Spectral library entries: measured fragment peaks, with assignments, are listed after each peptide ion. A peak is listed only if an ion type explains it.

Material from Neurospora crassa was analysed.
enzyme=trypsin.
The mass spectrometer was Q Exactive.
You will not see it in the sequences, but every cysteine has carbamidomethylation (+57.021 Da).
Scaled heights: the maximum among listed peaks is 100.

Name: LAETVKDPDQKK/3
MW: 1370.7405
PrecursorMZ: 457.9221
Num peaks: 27
101.071 8 Q immonium
102.055 7 E immonium
129.102 100 y1-H2O
130.087 12 y1-NH3
147.113 13 y1
157.134 37 a2
185.128 25 b2
275.207 8 y2
284.124 10 int(AET-H2O)
302.134 10 int(AET)
308.177 10 y5++
328.115 3 int(DPD)
341.145 11 int(PDQ)
385.254 9 y3-H2O
386.240 7 y3-NH3
403.265 8 y3
429.736 3 y7++
444.246 4 int(TVKD)
469.238 9 int(PDQK)
518.292 3 y4
597.332 3 y5-H2O
615.345 52 y5
629.828 3 y11++
712.365 3 y6-H2O
730.369 10 y6
858.470 13 y7
957.523 4 y8
Probability: 99%

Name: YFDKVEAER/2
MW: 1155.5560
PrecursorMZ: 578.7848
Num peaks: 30
102.055 1 E immonium
112.087 3 R-NH3 immonium
120.081 50 F immonium
136.076 100 Y immonium
158.092 4 y1-NH3
175.119 31 y1
201.086 1 int(EA)
244.129 12 int(DK)
283.144 53 a2
287.135 2 y2-NH3
311.139 6 b2
343.197 3 int(DKV)
357.693 4 y6-NH3++
358.172 1 y3-NH3
366.206 7 y6++
375.198 18 y3
391.198 3 int(FDK)
423.719 5 y7++
426.165 3 b3
486.228 5 y4-H2O
490.264 3 int(FDKV)
497.255 9 y8++
504.241 34 y4
603.309 49 y5
653.324 3 b5
731.404 33 y6
828.416 1 y7-H2O
829.409 4 y7-NH3
846.430 48 y7
993.497 10 y8
Probability: 99%

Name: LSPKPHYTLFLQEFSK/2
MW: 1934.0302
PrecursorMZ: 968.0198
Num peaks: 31
101.071 4 Q immonium
110.072 24 H immonium
120.081 20 F immonium
129.102 100 y1-H2O
130.086 14 y1-NH3
136.076 17 Y immonium
147.113 23 y1
173.129 16 a2
201.123 12 b2
216.134 10 y2-H2O
234.145 31 y2
313.187 18 int(SPK)
381.213 29 y3
492.243 9 y4-H2O
499.229 6 int(PHYT)
510.257 10 y4
518.261 4 int(FLQE)
592.823 6 b10++
612.312 9 int(PHYTL)
621.288 7 y5-NH3
638.311 9 y5
706.861 11 y11++
751.395 12 y6
755.384 11 y12++
755.888 12 y12++ M+1
759.378 11 int(PHYTLF)
898.466 16 y7
1011.534 6 y8
1112.595 16 y9
1275.661 20 y10
1509.764 28 y12
Probability: 99%

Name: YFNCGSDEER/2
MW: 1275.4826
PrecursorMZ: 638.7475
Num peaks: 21
112.087 3 R-NH3 immonium
120.081 53 F immonium
136.076 100 Y immonium
158.092 5 y1-NH3
175.119 36 y1
262.118 6 int(FN)
275.081 6 int(NC)
283.144 62 a2
304.161 18 y2
311.139 10 b2
415.193 3 y3-H2O
425.180 3 b3
433.204 18 y3
548.231 7 y4
635.260 8 y5
692.284 34 y6
835.284 5 y7-NH3
852.315 19 y7
949.329 18 y8-NH3
966.355 38 y8
1096.390 3 y9-NH3
Probability: 99%